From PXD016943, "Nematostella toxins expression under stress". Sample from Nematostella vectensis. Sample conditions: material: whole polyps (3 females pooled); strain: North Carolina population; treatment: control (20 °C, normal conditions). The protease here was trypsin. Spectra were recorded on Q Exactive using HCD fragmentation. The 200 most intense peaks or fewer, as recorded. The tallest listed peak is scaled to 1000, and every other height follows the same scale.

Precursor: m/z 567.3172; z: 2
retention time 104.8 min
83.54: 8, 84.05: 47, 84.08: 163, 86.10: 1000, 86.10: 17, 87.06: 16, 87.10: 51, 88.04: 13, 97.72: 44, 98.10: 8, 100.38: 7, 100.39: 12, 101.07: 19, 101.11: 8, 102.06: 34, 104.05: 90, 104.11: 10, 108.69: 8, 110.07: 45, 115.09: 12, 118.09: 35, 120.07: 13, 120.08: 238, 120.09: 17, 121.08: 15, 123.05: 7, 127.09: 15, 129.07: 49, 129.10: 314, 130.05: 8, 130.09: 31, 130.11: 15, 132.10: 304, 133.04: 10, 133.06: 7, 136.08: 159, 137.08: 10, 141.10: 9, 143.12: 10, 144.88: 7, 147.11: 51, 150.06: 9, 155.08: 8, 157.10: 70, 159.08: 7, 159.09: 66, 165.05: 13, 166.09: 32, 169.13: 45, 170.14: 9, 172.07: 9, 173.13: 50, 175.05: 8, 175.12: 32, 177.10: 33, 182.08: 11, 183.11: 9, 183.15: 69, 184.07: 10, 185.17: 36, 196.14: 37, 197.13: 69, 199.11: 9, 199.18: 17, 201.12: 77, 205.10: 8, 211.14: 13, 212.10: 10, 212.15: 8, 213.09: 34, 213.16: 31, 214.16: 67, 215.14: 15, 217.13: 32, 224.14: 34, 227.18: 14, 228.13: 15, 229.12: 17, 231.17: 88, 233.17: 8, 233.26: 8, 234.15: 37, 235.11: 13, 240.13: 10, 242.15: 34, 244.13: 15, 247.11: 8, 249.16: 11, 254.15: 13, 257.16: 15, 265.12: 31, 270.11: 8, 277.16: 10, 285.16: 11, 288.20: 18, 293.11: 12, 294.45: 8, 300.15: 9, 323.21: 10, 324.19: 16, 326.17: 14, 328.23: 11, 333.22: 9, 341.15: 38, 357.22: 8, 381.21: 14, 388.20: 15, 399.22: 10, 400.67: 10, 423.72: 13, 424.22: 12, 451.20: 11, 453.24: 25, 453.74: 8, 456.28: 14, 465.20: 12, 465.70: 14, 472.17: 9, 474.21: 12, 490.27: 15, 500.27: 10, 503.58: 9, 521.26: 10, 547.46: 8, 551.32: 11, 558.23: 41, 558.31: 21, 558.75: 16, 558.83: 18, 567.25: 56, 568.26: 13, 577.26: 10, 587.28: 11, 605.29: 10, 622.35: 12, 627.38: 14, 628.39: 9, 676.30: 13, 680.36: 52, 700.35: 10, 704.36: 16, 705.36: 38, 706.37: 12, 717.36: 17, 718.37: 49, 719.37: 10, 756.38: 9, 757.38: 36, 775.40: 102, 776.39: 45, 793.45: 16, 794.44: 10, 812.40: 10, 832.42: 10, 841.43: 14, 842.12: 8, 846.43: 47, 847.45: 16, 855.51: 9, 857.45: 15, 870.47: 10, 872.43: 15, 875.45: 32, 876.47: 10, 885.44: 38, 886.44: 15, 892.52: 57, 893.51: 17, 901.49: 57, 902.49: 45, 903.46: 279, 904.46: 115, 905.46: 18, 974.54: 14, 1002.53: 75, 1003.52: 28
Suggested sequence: KVFDDLGAGVL
Estimated confidence: near certain, 99%
Could also be: -
Mass error: +6.2 ppm
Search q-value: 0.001
Protein match: Kinesin-like protein 6 (NEMVEDRAFT_v1g245960, A7SL10)
Protein positions: 82-92
Neutral mass: 1132.620 Da
Cleavage: one end was not made by the enzyme
Order taken from the database: K1-D4, L6-G7
Fragment matches: 84.08 immonium K-NH3, 86.10 immonium L/I, 87.10 immonium L/I 13C, 88.04 immonium D, 101.07 internal GA-CO, 101.11 a1, 120.08 immonium F, 121.08 immonium F 13C, 129.07 internal GA, 129.10 internal GV-CO, 130.11 internal GV-CO 13C, 132.10 y1, 157.10 internal GV, 201.12 internal DL-CO, 211.14 b2-NH3, 213.16 y2-H2O, 228.13 internal AGV, 229.12 internal DL, 231.17 y2, 242.15 internal LGA, 388.20 b7++, 423.72 b8++, 424.22 b8++ 13C, 490.27 b4, 558.31 precursor-H2O++, 587.28 b5-H2O, 605.29 b5, 757.38 b7-H2O, 775.40 b7, 885.44 b9-H2O, 886.44 b9-H2O 13C, 903.46 b9, 904.46 b9 13C, 974.54 a10, 1002.53 b10